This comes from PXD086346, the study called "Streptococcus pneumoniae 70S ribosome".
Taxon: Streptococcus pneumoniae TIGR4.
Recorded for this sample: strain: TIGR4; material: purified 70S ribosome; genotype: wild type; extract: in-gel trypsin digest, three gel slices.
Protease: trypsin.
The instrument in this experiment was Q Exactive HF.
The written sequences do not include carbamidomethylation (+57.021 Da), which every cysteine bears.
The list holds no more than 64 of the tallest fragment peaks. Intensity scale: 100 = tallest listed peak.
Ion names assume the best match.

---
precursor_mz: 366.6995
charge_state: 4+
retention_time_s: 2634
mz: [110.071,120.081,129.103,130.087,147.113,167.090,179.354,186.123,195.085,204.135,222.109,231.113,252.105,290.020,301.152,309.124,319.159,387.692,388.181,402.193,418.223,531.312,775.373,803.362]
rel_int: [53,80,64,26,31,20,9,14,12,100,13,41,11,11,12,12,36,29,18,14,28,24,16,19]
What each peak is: 147.113 is y(1); 204.135 is y(2); 319.159 is y(3); 418.223 is y(4); 531.312 is y(5); 129.103 is y(1)-H2O; 130.087 is y(1)-NH3; 186.123 is y(2)-H2O; 301.152 is y(3)-H2O; 803.362 is b(7)-NH3; 195.085 is HG internal; 110.071 is H immonium; 120.081 is F immonium
Match: QFVNHGHILVDGK
How sure: high
Close rivals: none found
PTMs: none
Chemical formula: C66H102N20O18
Error: +0.5 ppm
Explained intensity: 72%
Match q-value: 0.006
Protein: Small ribosomal subunit protein uS4 (rpsD, P66565)
Protein positions: 113-125
Taxon: Streptococcus pneumoniae
Neutral mass: 1462.769 Da
Residues the ladder does not order: Q1-I8